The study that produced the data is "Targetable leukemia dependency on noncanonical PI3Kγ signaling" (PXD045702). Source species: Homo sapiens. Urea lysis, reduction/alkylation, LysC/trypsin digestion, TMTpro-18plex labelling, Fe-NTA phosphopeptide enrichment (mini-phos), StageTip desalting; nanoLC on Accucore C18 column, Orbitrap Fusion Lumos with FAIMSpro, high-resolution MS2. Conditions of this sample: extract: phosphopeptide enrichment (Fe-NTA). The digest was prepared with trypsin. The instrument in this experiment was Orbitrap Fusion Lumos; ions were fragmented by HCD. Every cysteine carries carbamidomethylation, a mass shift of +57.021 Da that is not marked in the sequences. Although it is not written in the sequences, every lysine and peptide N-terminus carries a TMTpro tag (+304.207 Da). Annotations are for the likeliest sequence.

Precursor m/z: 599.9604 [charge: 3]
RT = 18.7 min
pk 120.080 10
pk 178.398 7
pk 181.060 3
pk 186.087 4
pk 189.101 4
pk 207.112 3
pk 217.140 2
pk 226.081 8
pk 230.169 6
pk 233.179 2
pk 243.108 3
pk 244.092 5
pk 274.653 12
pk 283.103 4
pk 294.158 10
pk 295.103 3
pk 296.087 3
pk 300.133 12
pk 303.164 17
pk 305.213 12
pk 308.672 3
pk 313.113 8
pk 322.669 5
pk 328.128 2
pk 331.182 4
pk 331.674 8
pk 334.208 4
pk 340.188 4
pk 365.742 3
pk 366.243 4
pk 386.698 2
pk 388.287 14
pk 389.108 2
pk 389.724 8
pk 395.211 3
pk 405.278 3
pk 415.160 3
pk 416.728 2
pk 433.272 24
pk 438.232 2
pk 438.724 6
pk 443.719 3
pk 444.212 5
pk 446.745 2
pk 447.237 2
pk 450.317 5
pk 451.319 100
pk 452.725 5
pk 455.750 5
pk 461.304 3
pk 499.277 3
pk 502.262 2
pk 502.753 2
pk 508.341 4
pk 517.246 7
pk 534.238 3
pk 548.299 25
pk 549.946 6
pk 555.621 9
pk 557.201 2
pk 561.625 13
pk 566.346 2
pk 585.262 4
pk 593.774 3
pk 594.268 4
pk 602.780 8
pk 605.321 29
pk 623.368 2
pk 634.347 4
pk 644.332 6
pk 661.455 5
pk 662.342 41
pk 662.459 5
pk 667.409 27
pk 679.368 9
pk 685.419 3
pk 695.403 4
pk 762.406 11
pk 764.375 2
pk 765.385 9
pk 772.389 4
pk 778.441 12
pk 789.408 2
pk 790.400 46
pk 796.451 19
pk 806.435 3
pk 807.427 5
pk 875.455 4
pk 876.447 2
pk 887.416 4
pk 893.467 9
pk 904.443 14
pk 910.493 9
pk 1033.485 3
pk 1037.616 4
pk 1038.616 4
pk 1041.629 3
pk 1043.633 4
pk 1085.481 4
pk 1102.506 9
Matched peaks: 451.319 y1+ +K; 765.385 y3+ +S[Phospho]F; 433.272 b1+ +Q; 548.299 b2+ +D; 605.321 b3+ +G; 662.342 b4+ +G; 790.400 b5+ +Q; 904.443 b6+ +N; 1033.485 b7+ +E; 667.409 y3-H3PO4+; 334.208 y3-H3PO4++; 796.451 y4-H3PO4+; 910.493 y5-H3PO4+; 455.750 y5-H3PO4++; 644.332 b4-H2O+; 772.389 b5-H2O+; 887.416 b6-NH3+; 1102.506 b8-H3PO4+; 405.278 a1+; 634.347 a4+; 762.406 a5+; 876.447 a6+; 186.087 internal-GQ; 226.081 internal-NE-H2O; 243.108 internal-QN; 244.092 internal-NE; 120.080 Imm-F; 305.213 cleaved tag
First choice: QDGGQNES[Phospho]FK (99%)
Elemental formula: C61[13C]14H119N16[15N]4O28P
Calculated mass: 1796.8591 Da
Precursor mass error: +0.1 ppm
Share of listed intensity explained: 55%
Bonds covered: 8 of 9
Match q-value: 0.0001
Protein match: Probable ATP-dependent RNA helicase DDX46 (DDX46, Q7L014)
Observed mass: 1796.859 Da